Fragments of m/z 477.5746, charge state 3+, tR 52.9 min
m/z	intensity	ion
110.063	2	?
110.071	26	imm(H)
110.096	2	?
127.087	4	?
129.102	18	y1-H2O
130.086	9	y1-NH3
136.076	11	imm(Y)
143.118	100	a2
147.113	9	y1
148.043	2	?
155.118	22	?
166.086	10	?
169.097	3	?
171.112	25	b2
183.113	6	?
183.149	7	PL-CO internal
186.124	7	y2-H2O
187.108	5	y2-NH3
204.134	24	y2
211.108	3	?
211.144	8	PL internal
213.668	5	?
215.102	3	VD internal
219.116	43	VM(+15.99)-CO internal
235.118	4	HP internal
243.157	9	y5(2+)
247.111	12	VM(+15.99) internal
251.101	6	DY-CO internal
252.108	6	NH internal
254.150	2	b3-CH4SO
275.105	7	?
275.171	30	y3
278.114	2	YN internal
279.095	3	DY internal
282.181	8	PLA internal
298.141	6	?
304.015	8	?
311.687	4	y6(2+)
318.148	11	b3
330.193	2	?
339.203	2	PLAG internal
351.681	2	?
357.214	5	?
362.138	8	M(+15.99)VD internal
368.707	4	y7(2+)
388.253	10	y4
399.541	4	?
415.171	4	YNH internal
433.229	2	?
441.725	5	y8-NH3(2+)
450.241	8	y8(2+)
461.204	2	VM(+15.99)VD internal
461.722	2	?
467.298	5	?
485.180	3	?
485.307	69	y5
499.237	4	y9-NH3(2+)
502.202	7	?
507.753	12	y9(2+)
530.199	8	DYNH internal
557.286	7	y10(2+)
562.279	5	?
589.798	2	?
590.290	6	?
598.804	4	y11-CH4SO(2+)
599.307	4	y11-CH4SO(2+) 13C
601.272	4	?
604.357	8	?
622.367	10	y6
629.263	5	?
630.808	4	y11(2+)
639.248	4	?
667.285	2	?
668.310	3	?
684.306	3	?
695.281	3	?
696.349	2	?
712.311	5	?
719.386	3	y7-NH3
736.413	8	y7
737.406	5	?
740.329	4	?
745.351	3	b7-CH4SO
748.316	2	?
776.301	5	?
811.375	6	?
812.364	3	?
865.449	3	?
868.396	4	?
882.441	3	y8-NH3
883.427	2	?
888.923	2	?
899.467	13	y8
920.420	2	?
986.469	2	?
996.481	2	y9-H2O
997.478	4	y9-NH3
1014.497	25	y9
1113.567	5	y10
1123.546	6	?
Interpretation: AVM(+15.99)VDYNHPLAGK, high
Monoisotopic mass: 1429.7024 Da
Protein's organism: Helicobacter cinaedi
Precursor neutral mass: 1429.702 Da
Residues the ladder does not order: A1-V2

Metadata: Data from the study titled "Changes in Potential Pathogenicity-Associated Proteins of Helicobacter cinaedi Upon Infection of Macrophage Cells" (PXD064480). In terms of species, the sample is from Helicobacter cinaedi CCUG 18818 = ATCC BAA-847. Proteome of Helicobacter cinaedi strain BAA-847 was profiled under standard culture conditions and after 24 h infection of M1-type macrophages derived from donor blood, to find proteins linked to pathogenicity and foam cell formation. The sample: strain: ATCC BAA-847. The digesting enzyme was trypsin. Acquisition was done on Q Exactive HF.